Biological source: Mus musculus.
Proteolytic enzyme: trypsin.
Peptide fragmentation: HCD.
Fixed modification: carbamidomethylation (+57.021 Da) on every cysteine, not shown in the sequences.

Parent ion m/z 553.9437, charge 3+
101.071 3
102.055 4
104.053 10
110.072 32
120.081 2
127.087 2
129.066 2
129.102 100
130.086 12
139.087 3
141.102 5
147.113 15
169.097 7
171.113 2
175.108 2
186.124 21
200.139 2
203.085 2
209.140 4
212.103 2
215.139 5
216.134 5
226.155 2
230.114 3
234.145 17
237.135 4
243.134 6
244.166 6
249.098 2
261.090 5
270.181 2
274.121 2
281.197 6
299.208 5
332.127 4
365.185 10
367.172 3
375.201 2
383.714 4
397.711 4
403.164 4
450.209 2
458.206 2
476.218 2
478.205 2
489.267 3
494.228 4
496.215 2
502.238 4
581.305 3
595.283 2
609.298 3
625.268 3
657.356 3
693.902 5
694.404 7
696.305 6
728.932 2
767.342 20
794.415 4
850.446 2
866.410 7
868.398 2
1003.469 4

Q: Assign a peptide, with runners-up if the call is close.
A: {"GKIETQHVAAMEMSK": "99%"}

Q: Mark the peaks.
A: 101.071 [immonium Q]; 102.055 [immonium E]; 104.053 [immonium M]; 110.072 [immonium H]; 129.102 [y1-H2O]; 130.086 [y1-NH3]; 141.102 [b3-H2O²⁺]; 147.113 [y1]; 169.097 [b2-NH3]; 171.113 [int(VA)]; 186.124 [b2]; 203.085 [int(AM)]; 209.140 [int(HV-CO)]; 212.103 [int(TQ-H2O)]; 215.139 [int(IE-CO)]; 216.134 [y2-H2O]; 230.114 [int(TQ)]; 234.145 [y2]; 237.135 [int(HV)]; 243.134 [int(IE)]; 261.090 [int(ME)]; 274.121 [int(AAM)]; 281.197 [b3-H2O]; 299.208 [b3]; 332.127 [int(AME)]; 365.185 [y3]; 367.172 [int(TQH)]; 397.711 [b7²⁺]; 403.164 [int(AAME)]; 476.218 [y4-H2O]; 494.228 [y4]; 496.215 [int(ETQH)]; 502.238 [y9²⁺]; 625.268 [y5]; 657.356 [b6]; 696.305 [y6]; 767.342 [y7]; 794.415 [b7]; 866.410 [y8]; 1003.469 [y9]

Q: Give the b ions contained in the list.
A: b2, b3, b6 and b7.